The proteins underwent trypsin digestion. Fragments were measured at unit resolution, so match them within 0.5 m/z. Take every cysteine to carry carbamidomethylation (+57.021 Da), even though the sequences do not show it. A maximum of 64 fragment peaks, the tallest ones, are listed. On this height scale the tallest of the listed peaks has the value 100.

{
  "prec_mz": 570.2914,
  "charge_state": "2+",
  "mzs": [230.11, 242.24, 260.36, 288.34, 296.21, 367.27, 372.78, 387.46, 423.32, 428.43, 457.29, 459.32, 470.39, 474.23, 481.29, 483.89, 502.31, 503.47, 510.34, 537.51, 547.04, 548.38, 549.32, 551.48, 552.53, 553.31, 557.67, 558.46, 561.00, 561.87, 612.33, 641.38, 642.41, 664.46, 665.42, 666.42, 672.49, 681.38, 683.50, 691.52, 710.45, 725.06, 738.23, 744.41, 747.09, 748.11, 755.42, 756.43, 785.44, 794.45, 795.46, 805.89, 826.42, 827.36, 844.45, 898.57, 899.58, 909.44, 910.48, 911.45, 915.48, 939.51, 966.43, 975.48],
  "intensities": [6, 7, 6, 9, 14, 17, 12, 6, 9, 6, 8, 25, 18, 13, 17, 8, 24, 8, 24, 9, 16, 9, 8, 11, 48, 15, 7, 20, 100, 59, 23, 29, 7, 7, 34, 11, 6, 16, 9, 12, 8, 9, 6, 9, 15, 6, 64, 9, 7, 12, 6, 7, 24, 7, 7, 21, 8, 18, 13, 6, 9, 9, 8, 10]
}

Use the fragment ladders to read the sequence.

Since the precursor at m/z 570.2914 has charge 2+, its neutral mass is 1138.568 Da.

y series, reading in from the C-terminus, initial value water plus a proton (19.018):
y2 260.36: +241.34 = perhaps K/Q + L/I (order unknown)
y3 423.32: +162.96 = Y
y4 510.34: +87.02 = S
y5 641.38: +131.04 = M
y6 755.42: +114.04 = N
y7 826.42: +71.00 = A
y8 939.51: +113.09 = L/I
From the final y ion to the full peptide (MH+): 200.07 = perhaps A + E, or L/I + S, or T + V (order unknown)

That gives [200.07 Da]LANMSY[241.34 Da]; these steps do not settle the rest. Each L may be isoleucine.

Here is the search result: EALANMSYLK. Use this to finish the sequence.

200.07 = EA (calculated 200.080)
241.34 = LK (calculated 241.179)
Peptide mass: 1138.569 Da (calculated).

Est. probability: 0.99
What each peak is: 260.36: y2+ +LK | 423.32: y3+ +Y | 510.34: y4+ +S | 641.38: y5+ +M | 755.42: y6+ +N | 826.42: y7+ +A | 939.51: y8+ +L | 470.39: y8++ | 242.24: y2-H2O+ | 296.21: b3-H2O+ | 367.27: b4-H2O+ | 481.29: b5-H2O+ | 612.33: b6-H2O+ | 975.48: b9-H2O+ | 561.00: precursor-H2O++ | 642.41: y5+ iso1 | 756.43: y6+ iso1 | 827.36: y7+ iso1